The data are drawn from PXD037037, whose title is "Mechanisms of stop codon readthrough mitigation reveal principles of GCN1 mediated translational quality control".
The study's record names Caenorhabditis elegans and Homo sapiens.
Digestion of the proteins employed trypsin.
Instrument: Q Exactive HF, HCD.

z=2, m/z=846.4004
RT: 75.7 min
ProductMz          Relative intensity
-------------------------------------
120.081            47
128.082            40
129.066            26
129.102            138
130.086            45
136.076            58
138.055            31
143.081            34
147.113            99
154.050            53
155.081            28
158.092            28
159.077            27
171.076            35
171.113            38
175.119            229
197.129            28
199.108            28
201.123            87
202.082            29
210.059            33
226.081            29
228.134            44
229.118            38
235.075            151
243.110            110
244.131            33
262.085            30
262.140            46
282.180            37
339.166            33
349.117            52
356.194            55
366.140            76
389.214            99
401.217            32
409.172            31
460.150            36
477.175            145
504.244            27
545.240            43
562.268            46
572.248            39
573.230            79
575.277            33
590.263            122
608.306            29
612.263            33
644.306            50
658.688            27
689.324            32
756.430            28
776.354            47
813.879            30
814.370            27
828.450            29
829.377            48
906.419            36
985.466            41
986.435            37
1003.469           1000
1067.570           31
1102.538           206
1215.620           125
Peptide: SM[Oxidation]NQLVPETTADVDR
ID confidence: firm
Formula: C68H114N20O28S; Calculated monoisotopic mass: 1690.7832 Da; Mass error: +1.8 ppm; Species: Caenorhabditis elegans; Residues the ladder does not order: S1-M2, E8-T10, V13-D14
Peak assignments: 158.092: y1-NH3 | 171.076: b2-CH4SO | 175.119: y1 | 197.129: int(VP) | 235.075: b2 | 243.110: int(NQ) | 262.085: int(M[Oxidation]N) | 349.117: b3 | 356.194: int(NQL) | 389.214: y3 | 460.150: b4-NH3 | 477.175: b4 | 504.244: y4 | 562.268: a5 | 572.248: b5-H2O | 573.230: b5-NH3 | 575.277: y5 | 590.263: b5 | 689.324: b6 | 906.419: y8 | 985.466: y9-H2O | 986.435: y9-NH3 | 1003.469: y9 | 1102.538: y10 | 1215.620: y11